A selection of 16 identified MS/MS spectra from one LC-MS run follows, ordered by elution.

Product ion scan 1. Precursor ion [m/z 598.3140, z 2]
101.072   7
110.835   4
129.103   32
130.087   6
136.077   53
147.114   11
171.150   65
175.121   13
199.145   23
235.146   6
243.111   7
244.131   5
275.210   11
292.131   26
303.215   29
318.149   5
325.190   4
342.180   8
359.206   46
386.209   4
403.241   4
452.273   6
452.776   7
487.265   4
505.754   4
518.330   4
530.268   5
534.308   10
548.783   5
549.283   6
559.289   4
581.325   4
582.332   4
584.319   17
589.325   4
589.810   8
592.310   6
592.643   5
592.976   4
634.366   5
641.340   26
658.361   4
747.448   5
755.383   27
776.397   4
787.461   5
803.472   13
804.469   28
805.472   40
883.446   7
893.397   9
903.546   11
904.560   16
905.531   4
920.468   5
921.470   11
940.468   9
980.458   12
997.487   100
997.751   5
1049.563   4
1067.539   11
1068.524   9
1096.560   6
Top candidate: VVGGQNGPQPSR [0.99]
Intensity explained: 46%
Peak annotations:
y10 997.487
a2 171.150
y3 359.206
y7 755.383
y6 641.340
b2 199.145
y5 584.319
y1 175.121
y10-NH3 980.458
y9 940.468
p-NH3++ 589.810
y3-NH3 342.180
Imm-Q 101.072
int(QN) 243.111
y8 883.446
y11++ isotope 549.283
y11 1096.560
y11++ 548.783
y4 487.265

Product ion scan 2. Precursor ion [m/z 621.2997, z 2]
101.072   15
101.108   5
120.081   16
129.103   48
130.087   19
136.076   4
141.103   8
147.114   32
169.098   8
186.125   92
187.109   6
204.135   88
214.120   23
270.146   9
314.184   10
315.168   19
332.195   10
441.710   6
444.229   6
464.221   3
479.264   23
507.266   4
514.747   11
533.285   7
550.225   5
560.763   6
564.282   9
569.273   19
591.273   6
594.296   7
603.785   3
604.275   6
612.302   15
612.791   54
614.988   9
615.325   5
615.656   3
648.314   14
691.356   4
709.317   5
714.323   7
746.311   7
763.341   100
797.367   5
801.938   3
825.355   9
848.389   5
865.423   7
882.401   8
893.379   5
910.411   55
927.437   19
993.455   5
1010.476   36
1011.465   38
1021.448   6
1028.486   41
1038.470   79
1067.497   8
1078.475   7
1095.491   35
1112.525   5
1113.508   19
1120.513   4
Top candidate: NVYRDDFQGK [0.90]
Intensity explained: 84%
Peak annotations:
b6 763.341
a2 186.125
y2 204.135
b8 1038.470
b7 910.411
p-NH3++ 612.791
y1-H2O 129.103
y8 1028.486
y8-NH3 1011.465
y8-H2O 1010.476
b9 1095.491
y1 147.114
y4 479.264
b2 214.120
y1-NH3 130.087
y3-NH3 315.168
Imm-F 120.081
p-H2O++ 612.302
Imm-Q 101.072
b5 648.314
y8++ 514.747
y3 332.195
y3-H2O 314.184
y9++ 564.282
a9 1067.497
y5 594.296
y7 865.423
b9-NH3 1078.475
b6-NH3 746.311
b4 533.285
b8-NH3 1021.448
y2-NH3 187.109
y6 709.317
int(YRDD) 550.225
b7-NH3 893.379
Imm-K 101.108
y7-NH3 848.389
Imm-Y 136.076

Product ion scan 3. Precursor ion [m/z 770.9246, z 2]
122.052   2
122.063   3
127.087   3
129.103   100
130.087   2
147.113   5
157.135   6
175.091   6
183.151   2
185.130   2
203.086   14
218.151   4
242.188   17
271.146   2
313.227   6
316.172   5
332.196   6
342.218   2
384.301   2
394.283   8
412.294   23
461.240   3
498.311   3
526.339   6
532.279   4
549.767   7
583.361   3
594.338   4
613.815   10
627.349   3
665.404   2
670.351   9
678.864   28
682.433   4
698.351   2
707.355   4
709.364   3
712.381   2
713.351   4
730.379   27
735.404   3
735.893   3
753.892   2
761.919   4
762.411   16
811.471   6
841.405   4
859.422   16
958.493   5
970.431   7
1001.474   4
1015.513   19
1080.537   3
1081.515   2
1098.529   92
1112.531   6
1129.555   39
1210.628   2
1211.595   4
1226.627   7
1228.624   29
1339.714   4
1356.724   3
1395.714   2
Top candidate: ALKVNGVEPTAENAK [0.99]
Intensity explained: 68%
Peak annotations:
y1-H2O 129.103
y11 1129.555
y12 1228.624
y13++ 678.864
y7 730.379
b4 412.294
y10 1015.513
int(LK) 242.188
y8 859.422
p-NH3++ 762.411
y13-NH3++ 670.351
b4-H2O 394.283
b5 526.339
b3 313.227
y3 332.196
b8 811.471
y11-NH3 1112.531
a2 157.135
y9 958.493
y1 147.113
y8-H2O 841.405
y12-NH3 1211.595
y2 218.151
y7-NH3 713.351
b7 682.433
p-H2O++ 761.919
y5 532.279
b6 583.361
y13 1356.724
y14++ 735.404
y4 461.240
a4 384.301
b7-NH3 665.404
b2 185.130
y1-NH3 130.087
y12-H2O 1210.628
int(KVN) 342.218
Likely co-fragmented peptide: AMLKPYEDRGYAK [z=2] - b2 203.086, b3 316.172, y5 594.338, y6 709.364, y8 1001.474, y9 1098.529, y10 1226.627, y11 1339.714

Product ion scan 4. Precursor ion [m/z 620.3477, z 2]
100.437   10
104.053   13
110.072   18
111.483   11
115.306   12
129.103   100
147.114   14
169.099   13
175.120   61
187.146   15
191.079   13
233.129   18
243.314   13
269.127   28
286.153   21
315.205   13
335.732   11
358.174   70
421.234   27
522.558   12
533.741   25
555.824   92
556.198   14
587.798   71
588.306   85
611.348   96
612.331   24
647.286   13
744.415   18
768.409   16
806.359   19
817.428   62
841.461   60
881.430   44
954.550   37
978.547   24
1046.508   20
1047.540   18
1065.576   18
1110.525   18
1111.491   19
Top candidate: ERLPQGSPLSR [0.99]
Intensity explained: 39%
Peak annotations:
p-H2O++ 611.348
y10++ 555.824
y1 175.120
y8 841.461
y9 954.550
b2-NH3 269.127
y8++ 421.234
b9 978.547
b2 286.153
b10 1065.576
y7 744.415
b7 768.409

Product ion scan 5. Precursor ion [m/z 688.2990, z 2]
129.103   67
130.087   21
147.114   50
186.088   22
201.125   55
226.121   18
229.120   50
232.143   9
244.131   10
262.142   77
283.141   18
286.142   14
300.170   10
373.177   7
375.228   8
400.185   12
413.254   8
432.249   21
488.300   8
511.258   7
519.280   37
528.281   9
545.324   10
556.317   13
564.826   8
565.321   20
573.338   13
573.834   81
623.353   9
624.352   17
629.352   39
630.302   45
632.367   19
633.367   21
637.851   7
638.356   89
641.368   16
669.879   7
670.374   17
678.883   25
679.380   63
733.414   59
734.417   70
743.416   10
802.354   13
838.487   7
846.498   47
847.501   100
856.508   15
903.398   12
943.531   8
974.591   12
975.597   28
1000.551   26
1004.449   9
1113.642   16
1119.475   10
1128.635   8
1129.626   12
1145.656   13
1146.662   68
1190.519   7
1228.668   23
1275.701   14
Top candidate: ANADTTGDPWDGR [0.90]
Intensity explained: 8%
Peak annotations:
y5 630.302
b2 186.088
y7 802.354
y8 903.398
y10 1119.475
y9 1004.449
y2 232.143
y11 1190.519
Likely co-fragmented peptide: VEGNKLTLSGIDK [z=2] - y1 147.114, b2 229.120, y2 262.142, b3 286.142, y3 375.228, b4 400.185, y4 432.249, y5 519.280, b5 528.281, y6 632.367, b6 641.368, y7 733.414, y8 846.498, y9 974.591, y11 1145.656

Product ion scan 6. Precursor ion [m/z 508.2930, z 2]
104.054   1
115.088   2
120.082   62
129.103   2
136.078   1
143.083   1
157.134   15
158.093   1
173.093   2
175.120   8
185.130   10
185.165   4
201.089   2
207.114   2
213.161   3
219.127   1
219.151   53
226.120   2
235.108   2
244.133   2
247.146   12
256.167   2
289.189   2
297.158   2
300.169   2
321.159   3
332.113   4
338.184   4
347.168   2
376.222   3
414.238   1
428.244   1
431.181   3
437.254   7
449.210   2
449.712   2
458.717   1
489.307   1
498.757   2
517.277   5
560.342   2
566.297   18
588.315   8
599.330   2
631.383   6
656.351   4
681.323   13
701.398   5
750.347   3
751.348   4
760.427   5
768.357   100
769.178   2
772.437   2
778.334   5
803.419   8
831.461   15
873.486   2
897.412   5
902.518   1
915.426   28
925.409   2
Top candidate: ALAEAALSAAK [0.90]
Intensity explained: 13%
Peak annotations:
y9 831.461
a2 157.134
b2 185.130
y7 631.383
y8 760.427
y4 376.222
b3 256.167
y1-H2O 129.103
y6 560.342
y3 289.189
y5 489.307
Likely co-fragmented peptide: AATALAGLGDR [z=2] - b2 143.083, y1 175.120, b3 244.133, y3 347.168, y5 517.277, y6 588.315, y7 701.398, y8 772.437, y9 873.486

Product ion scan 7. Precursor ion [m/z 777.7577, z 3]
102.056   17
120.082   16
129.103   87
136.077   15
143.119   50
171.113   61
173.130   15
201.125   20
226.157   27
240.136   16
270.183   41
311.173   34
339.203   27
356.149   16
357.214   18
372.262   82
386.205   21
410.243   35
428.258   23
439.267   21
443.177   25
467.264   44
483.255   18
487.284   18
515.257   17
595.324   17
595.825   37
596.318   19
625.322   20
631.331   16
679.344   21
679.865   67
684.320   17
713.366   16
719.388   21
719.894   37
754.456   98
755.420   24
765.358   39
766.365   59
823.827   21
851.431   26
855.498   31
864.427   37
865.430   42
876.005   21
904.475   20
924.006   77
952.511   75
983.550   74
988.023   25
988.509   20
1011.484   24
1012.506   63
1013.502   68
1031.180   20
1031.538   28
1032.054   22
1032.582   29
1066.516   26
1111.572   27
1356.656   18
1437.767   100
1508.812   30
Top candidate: GLVSAGPGLAAPEEVGATPAVDPKK [0.90]
Intensity explained: 53%
Peak annotations:
y14 1437.767
y7 754.456
y1-H2O 129.103
y3 372.262
y19++ 924.006
y20++ 952.511
y10 983.550
b2 171.113
a2 143.119
b6-H2O 467.264
b3 270.183
y14++ isotope 719.894
b5-H2O 410.243
y8 855.498
y15 1508.812
y22++ 1031.538
int(PK) 226.157
b4-H2O 339.203
y21++ 988.023
b5 428.258
y14++ 719.388
y4 487.284
b4 357.214
Imm-E 102.056
int(AAP) 240.136
int(PEE) 356.149

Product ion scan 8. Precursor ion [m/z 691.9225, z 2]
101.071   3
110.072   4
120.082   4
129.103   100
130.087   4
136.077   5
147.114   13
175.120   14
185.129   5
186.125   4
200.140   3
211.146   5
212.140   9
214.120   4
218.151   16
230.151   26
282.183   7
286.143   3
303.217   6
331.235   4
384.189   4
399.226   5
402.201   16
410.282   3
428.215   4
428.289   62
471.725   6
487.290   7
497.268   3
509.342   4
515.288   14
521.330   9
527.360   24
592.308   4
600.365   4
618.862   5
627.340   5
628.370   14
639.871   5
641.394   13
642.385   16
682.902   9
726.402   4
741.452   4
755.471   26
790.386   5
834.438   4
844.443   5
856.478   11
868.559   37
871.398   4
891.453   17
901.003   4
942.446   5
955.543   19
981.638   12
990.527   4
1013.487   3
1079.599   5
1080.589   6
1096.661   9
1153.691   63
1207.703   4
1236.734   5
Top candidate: TKGDIILDVPLAK [0.99]
Intensity explained: 78%
Peak annotations:
y1-H2O 129.103
y11 1153.691
y4 428.289
y8 868.559
y7 755.471
b2 230.151
y5 527.360
b9 955.543
b4 402.201
y2 218.151
y6 642.385
b5 515.288
b6 628.370
y1 147.114
y12++ 641.394
y9 981.638
b8 856.478
b2-H2O 212.140
y10 1096.661
int(PLA) 282.183
a5 487.290
int(GDII) 399.226
b12 1236.734
b12++ 618.862
int(LA) 185.129
int(PL) 211.146
b4-H2O 384.189
b7 741.452
int(KG) 186.125
y3 331.235
y1-NH3 130.087
y2-H2O 200.140
int(GDI) 286.143
b5-H2O 497.268

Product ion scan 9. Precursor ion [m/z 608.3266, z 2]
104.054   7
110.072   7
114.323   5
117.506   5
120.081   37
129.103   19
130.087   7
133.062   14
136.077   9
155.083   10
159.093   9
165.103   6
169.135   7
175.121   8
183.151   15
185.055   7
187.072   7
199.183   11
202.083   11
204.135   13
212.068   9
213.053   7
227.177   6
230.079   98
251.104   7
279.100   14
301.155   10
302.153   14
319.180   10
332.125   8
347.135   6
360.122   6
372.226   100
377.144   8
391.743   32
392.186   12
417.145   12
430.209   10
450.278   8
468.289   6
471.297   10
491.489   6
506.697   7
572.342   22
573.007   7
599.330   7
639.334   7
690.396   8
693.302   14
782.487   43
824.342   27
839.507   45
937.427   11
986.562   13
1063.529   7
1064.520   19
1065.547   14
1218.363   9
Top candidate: DNFGPITVPAGK [0.99]
Intensity explained: 59%
Peak annotations:
y4 372.226
b2 230.079
y9 839.507
y8 782.487
Imm-F 120.081
y8++ 391.743
y6 572.342
y1-H2O 129.103
int(FGP) 302.153
y10 986.562
y2 204.135
b4-NH3 417.145
a2 202.083
int(GP) 155.083
y5 471.297
b2-H2O 212.068
b3 377.144
b2-NH3 213.053
y1-NH3 130.087
b3-NH3 360.122

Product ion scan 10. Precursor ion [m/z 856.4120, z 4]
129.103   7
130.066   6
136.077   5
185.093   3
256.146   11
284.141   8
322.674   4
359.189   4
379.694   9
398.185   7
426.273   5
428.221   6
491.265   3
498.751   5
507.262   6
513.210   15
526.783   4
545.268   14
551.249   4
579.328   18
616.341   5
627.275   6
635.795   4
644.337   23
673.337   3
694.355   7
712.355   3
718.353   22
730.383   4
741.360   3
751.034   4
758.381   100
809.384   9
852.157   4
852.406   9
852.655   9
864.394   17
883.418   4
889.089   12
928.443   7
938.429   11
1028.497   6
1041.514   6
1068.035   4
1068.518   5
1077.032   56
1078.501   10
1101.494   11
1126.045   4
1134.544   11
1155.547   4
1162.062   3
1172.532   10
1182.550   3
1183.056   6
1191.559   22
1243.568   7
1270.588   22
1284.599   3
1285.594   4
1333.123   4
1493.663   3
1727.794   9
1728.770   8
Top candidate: RAMWVNPWNDPSIKPHSYAAYEDDFREK [0.99]
Intensity explained: 88%
Peak annotations:
b6 758.381
y18++ 1077.032
b5 644.337
y18+++ 718.353
y20++ 1191.559
b10 1270.588
y4 579.328
y14++ 864.394
int(PWND) 513.210
b4 545.268
y22+++ 889.089
int(PW-CO) 256.146
y7 938.429
y8 1101.494
y19++ 1134.544
y9 1172.532
p-NH3++++ isotope 852.406
p-NH3++++ 2nd isotope 852.655
y6 809.384
b6++ 379.694
int(PW) 284.141
y15++ 928.443
y5 694.355
int(NPW) 398.185
y10 1243.568
y1-H2O 129.103
b7++ 428.221
b8 1041.514
y17++ 1028.497
y20-NH3++ 1183.056
int(PSIK) 426.273
Imm-Y 136.077
a5 616.341
y18-NH3++ 1068.518
b19++ 1126.045
p-NH3++++ 852.157
a6 730.383
b5++ 322.674
y8++ 551.249
b19+++ 751.034
b9 1155.547
y22++ 1333.123
b10++ 635.795
b3 359.189
y21++ 1284.599
int(PS) 185.093
y12 1493.663
b6-NH3 741.360
y20-H2O++ 1182.550

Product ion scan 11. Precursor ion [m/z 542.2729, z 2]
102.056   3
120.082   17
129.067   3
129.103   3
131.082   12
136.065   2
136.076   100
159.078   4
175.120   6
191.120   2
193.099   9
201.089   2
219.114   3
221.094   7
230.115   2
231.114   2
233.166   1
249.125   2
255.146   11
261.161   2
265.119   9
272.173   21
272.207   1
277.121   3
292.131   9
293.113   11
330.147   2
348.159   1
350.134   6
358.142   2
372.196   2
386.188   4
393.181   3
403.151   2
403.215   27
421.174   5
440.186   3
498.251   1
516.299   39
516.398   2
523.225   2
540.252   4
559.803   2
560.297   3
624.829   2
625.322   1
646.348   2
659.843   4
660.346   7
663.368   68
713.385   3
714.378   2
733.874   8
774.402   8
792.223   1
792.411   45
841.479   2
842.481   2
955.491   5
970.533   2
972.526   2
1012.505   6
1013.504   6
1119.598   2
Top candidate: AGYEFIMPR [0.99]
Intensity explained: 82%
Peak annotations:
Imm-Y 136.076
y5 663.368
y6 792.411
y4 516.299
y3 403.215
y2 272.173
Imm-F 120.082
y2-NH3 255.146
int(YE) 293.113
int(GY-CO) 193.099
b3 292.131
int(YE-CO) 265.119
y6-H2O 774.402
int(GY) 221.094
y1 175.120
y8 isotope 1013.504
int(GYE) 350.134
y8 1012.505
b4 421.174
y3-NH3 386.188
b2 129.067
int(YEF) 440.186
a4 393.181
Imm-E 102.056
int(EF) 277.121
int(EF-CO) 249.125
int(FI) 261.161
y5-NH3 646.348
int(FI-CO) 233.166

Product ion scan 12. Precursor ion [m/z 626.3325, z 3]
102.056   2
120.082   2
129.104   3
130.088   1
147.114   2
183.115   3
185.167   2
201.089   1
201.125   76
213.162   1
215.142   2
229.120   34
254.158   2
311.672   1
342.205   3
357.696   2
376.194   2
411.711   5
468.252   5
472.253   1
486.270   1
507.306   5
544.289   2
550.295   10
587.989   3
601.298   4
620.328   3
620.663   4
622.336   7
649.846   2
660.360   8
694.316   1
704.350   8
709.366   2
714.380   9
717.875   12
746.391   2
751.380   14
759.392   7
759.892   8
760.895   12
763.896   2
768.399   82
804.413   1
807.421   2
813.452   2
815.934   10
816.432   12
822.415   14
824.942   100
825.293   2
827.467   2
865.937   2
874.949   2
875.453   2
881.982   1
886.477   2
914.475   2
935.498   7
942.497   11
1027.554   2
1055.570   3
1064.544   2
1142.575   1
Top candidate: DLLTDRVELAEDRFGK [0.99]
Intensity explained: 90%
Peak annotations:
y14++ 824.942
y13++ 768.399
a2 201.125
b2 229.120
y6 751.380
y7 822.415
y14-NH3++ 816.432
y12++ 717.875
b8 942.497
y14-H2O++ 815.934
y14+++ 550.295
b6 714.380
y11++ 660.360
y13-NH3++ 759.892
y5 622.336
y13-H2O++ 759.392
y8 935.498
y7++ 411.711
y4 507.306
y8++ 468.252
p-NH3+++ 620.663
b3 342.205
b9 1055.570
y15+++ 587.989
y1-H2O 129.104
p-H2O+++ 620.328
int(LT) 215.142
y9 1064.544
Imm-E 102.056
b7 813.452
y6++ 376.194
y1 147.114
y4++ 254.158
y12-NH3++ 709.366
b15++ 865.937
Imm-F 120.082
b6++ 357.696
b13++ 763.896
y5++ 311.672
y1-NH3 130.088
y7-H2O 804.413
int(LTDR) 486.270
int(AE) 201.089
int(TDRV) 472.253

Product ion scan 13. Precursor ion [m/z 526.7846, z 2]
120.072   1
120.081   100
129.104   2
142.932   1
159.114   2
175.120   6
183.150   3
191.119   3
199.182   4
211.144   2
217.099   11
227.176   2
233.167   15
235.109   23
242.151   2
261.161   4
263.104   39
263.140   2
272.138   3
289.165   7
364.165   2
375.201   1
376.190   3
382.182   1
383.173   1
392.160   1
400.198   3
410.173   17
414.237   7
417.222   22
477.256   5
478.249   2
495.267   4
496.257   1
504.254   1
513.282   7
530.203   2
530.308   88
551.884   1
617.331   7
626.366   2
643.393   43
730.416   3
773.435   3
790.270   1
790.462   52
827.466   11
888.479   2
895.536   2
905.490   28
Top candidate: FDFILQNR [0.99]
Intensity explained: 85%
Peak annotations:
Imm-F 120.081
y4 530.308
y6 790.462
y5 643.393
b2 263.104
y7 905.490
a2 235.109
y3 417.222
b3 410.173
int(FI-CO) 233.167
y4-NH3 513.282
y2 289.165
y1 175.120
int(FI) 261.161
y3-NH3 400.198
int(DFI) 376.190
y2-NH3 272.138
y6-NH3 773.435
y5-NH3 626.366
int(LQ) 242.151
a3 382.182
b3-H2O 392.160
Likely co-fragmented peptide: IIPLLEEAR [z=2] - b2 227.176, y3 375.201, y5 617.331, y6 730.416, y7 827.466

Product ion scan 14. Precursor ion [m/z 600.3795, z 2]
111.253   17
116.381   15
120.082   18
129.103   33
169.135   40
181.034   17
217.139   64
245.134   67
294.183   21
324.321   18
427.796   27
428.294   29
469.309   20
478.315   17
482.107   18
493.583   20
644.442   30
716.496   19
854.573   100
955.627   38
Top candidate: IMTPIIILSAK [0.90]
Intensity explained: 68%
Peak annotations:
y8 854.573
b2 245.134
a2 217.139
y9 955.627
y1-H2O 129.103
y6 644.442
y8++ isotope 428.294
y8++ 427.796
y9-H2O++ 469.309
y9++ 478.315

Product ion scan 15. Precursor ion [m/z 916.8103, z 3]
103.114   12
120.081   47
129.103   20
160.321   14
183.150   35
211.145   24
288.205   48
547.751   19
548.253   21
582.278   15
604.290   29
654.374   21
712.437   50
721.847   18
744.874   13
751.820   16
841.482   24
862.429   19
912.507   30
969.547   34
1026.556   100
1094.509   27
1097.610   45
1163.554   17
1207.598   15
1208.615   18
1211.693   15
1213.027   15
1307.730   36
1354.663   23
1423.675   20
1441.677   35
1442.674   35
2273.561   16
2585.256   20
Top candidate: EEGRYPSFQLFSPLAGGAEPVLDLR [0.90]
Intensity explained: 78%
Peak annotations:
y10 1026.556
y6 712.437
y2 288.205
Imm-F 120.081
y11 1097.610
y13 1307.730
int(PL-CO) 183.150
b12 isotope 1442.674
b12 1441.677
y9 969.547
y8 912.507
b10++ 604.290
b9 1094.509
int(PL) 211.145
y7 841.482
b11 1354.663
b9++ isotope 548.253
y13++ 654.374
b12-H2O 1423.675
b9++ 547.751
y22-NH3++ 1208.615
b10 1207.598

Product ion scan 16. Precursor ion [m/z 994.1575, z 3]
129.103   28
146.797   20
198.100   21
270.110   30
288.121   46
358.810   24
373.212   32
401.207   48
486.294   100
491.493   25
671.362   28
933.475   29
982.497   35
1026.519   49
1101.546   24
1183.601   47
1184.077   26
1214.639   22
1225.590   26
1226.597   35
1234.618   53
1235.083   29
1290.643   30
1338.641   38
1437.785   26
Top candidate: ATDLLTWESPWDKVLEYDFNAPEIK [0.90]
Intensity explained: 58%
Peak annotations:
y4 486.294
b4 401.207
b3 288.121
y11 1338.641
y10 isotope 1226.597
y16++ 982.497
a4 373.212
b3-H2O 270.110
y21++ 1290.643
y8 933.475
y1-H2O 129.103
y6 671.362
y10 1225.590

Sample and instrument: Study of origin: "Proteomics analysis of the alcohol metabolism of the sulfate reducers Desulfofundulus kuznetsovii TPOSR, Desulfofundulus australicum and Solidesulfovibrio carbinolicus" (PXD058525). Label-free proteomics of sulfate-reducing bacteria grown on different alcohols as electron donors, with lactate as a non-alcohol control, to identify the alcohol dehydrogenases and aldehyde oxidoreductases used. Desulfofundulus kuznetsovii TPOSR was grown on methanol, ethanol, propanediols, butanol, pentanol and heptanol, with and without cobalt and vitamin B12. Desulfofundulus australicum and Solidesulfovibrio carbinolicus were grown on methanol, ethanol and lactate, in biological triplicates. The sample: material: cells; genotype: wild type; treatment: electron donor: ethanol; dose: 20 mM; medium: sulfate basal medium with cobalt and vitamin B12; time: mid-exponential phase. The peptides come from proteins digested with trypsin. The instrument was Orbitrap Exploris 480, and the fragmentation method was HCD.